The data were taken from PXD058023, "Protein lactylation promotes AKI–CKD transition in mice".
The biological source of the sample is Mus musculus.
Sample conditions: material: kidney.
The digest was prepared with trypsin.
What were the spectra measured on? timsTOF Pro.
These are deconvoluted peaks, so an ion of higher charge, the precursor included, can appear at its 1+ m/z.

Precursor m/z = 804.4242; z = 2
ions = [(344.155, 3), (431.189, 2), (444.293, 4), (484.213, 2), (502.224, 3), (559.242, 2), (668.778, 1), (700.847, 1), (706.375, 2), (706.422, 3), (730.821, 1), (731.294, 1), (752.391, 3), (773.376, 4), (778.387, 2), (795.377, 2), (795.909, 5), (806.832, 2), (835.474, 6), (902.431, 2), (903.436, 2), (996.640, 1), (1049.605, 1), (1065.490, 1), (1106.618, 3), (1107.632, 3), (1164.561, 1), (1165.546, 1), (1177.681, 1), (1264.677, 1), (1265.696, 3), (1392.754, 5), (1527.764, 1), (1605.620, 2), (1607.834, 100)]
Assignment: SQQSAGK(hib)EYVGIVR
Probability correct: 0.90
Formula: C69H114N20O24
Theoretical neutral mass: 1606.8315 Da
Precursor error: +1.5 ppm
Explained intensity: 86%
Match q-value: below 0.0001
Source protein: H/ACA ribonucleoprotein complex subunit DKC1 (Dkc1, Q9ESX5)
Protein positions: 145-158
Residues whose order the peaks leave open: S1-Q2, G11-R14
Labelled peaks: {"y4": 444.293, "y6": 706.422, "y7": 835.474, "y8": 1049.605, "y9": 1106.618, "y11": 1264.677, "y12": 1392.754, "b3": 344.155, "b4": 431.189, "b5": 502.224, "b6": 559.242, "b7": 773.376, "b8": 902.431, "b9": 1065.490, "b10": 1164.561, "y13-NH3^2": 752.391, "b5-H2O": 484.213, "precursor-NH3^2": 795.909, "precursor": 1607.834, "b8 isotope": 903.436}